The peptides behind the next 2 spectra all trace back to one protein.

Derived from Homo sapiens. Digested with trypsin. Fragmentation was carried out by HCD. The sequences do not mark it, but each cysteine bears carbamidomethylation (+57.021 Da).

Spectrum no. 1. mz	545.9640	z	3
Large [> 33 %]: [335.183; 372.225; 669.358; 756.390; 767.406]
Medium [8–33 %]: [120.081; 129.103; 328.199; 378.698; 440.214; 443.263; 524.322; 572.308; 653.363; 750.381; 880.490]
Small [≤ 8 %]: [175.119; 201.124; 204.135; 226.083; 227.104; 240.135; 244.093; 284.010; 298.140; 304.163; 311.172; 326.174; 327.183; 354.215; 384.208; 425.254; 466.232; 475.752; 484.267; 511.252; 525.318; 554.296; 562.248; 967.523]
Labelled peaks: y2 +GK (204.135), y4 +PA (372.225), y5 +A (443.263), y6 +E (572.308), y7 +P (669.358), y7++ (335.183), y8 +S (756.390), y8++ (378.698), b3 +KQA (328.199), b4 +P (425.254), b5 +V (524.322), b6 +E (653.363), b6++ (327.183), b7 +N (767.406), b7++ (384.208), b8 +I (880.490), b9 +S (967.523), b9++ (484.267), y1-H2O (129.103), y4-H2O (354.215), y6-H2O (554.296), y7-H2O++ (326.174), b2-NH3 (240.135), b3-NH3 (311.172), b7-NH3 (750.381), b9-NH3++ (475.752), internal IS (201.124), internal EN-H2O (226.083), internal PE (227.104), internal EN (244.093), internal PEA (298.140), internal PVEN (440.214), internal PEAPA (466.232)
Call: KQAPVENISPEAPAGK
Match probability: 99%
Other contenders: nothing close

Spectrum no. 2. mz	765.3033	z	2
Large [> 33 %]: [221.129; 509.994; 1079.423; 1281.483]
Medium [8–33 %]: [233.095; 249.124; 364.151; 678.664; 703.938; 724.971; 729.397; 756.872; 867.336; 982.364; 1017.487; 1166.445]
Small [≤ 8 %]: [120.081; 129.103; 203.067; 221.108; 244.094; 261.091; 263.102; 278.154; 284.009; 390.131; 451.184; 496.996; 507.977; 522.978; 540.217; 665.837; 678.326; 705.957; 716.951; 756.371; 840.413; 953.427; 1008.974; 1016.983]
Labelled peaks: y2 +MK (278.154), y7 (867.336), y8 +D (982.364), y9 +P (1079.423), y9++ (540.217), y10 +S (1166.445), y11 +D (1281.483), b2 +TF (249.124), b3 +D (364.151), b4 +S (451.184), y1-H2O (129.103), a2 (221.129), internal DS (203.067), internal EM-CO (233.095), internal EM (261.091), internal FD (263.102), internal EEM (390.131), imm F (120.081)
Call: TFDSPDSDEEEMK
Match probability: 99%
Other contenders: nothing close

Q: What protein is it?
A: Uncharacterized protein C19orf44 (C19orf44, Q9H6X5).

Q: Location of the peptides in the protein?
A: KQAPVENISPEAPAGK (177-192), TFDSPDSDEEEMK (207-219).

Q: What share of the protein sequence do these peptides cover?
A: 29 of the 657 residues, or 4%.